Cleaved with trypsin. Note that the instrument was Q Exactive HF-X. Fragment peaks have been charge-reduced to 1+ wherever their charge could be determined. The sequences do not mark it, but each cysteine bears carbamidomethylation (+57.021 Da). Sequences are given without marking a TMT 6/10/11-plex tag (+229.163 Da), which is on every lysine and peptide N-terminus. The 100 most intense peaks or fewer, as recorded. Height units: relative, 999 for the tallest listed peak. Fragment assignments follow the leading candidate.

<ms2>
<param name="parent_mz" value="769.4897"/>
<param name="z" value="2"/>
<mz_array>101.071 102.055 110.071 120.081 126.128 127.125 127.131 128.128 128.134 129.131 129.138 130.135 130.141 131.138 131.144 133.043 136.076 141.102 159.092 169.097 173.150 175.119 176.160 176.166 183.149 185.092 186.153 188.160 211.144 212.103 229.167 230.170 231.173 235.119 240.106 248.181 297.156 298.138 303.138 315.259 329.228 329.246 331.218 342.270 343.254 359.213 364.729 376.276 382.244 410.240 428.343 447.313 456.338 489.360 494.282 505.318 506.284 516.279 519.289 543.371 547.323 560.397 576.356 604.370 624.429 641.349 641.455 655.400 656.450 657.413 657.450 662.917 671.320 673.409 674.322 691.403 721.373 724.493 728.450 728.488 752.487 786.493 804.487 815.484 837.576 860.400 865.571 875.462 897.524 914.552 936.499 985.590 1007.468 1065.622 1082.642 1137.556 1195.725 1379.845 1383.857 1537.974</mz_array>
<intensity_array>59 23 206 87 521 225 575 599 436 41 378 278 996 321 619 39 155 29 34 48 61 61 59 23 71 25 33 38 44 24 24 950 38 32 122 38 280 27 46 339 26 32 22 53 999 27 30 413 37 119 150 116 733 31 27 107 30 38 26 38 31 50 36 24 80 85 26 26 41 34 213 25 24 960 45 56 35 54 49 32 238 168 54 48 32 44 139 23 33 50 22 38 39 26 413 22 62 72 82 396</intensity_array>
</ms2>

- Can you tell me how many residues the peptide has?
  A total of 10 residues.

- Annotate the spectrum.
  376.28 y1 | 505.32 y2 | 576.36 y3 | 673.41 y4 | 786.49 y5 | 914.55 y6 | 985.59 y7 | 1082.64 y8 | 1195.73 y9 | 343.25 b1 | 456.34 b2 | 624.43 b4 | 752.49 b5 | 865.57 b6 | 655.40 y4-H2O | 897.52 y6-NH3 | 1065.62 y8-NH3 | 315.26 a1 | 428.34 a2 | 724.49 a5 | 837.58 a6 | 1537.97 precursor | 141.10 int PA-CO | 169.10 int PA | 183.15 int LP-CO | 211.14 int LP | 297.16 int PAQ | 298.14 int PAE | 410.24 int LPAQ | 101.07 imm. Q | 102.06 imm. E | 230.17 whole tag | 126.13 tag reporter | 127.13 tag reporter | 127.13 tag reporter | 128.13 tag reporter | 128.13 tag reporter | 129.13 tag reporter | 129.14 tag reporter | 130.14 tag reporter | 130.14 tag reporter | 131.14 tag reporter | 131.14 tag reporter | 231.17 whole tag 13C

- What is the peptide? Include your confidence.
  LLPAQLPAEK
Conf.: 99%

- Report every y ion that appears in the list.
  y1, y2, y3, y4, y5, y6, y7, y8 and y9.

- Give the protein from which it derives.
  Extracellular matrix protein 1 (ECM1, Q16610), residues 91 to 100.

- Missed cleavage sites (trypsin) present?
  None.